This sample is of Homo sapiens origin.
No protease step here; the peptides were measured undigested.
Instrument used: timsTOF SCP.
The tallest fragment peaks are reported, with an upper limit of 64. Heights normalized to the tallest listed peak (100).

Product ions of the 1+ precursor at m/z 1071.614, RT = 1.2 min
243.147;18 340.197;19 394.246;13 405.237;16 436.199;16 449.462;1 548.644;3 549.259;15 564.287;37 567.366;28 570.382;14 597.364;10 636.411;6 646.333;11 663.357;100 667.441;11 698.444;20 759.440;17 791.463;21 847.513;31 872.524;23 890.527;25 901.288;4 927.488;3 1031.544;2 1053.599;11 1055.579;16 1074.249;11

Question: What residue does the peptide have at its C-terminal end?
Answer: Tyrosine, Y.

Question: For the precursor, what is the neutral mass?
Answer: Neutral mass = 1 × (m/z − 1.00728) = 1070.607 Da.

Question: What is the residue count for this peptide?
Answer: Number of residues: 9.

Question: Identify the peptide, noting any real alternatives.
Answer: SHPNKVKVY - firm, 99%

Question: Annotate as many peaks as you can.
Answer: 636.411 y_5 | 847.513 y_7 | 436.199 b_4 | 564.287 b_5 | 663.357 b_6 | 791.463 b_7 | 890.527 b_8 | 646.333 b_6-NH3 | 872.524 b_8-H2O | 1053.599 p-H2O | 243.147 internal NK | 340.197 internal PNK | 567.366 internal PNKVK

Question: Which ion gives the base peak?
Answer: Ion b_6 is the peak at m/z 663.357: the first 6 residues (SHPNKV), charge 1+.

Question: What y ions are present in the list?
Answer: y5 and y7.

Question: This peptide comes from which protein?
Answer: Filamin-A (FLNA, P21333), residues 767 to 775.

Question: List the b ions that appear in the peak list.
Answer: b4, b5, b6, b7 and b8.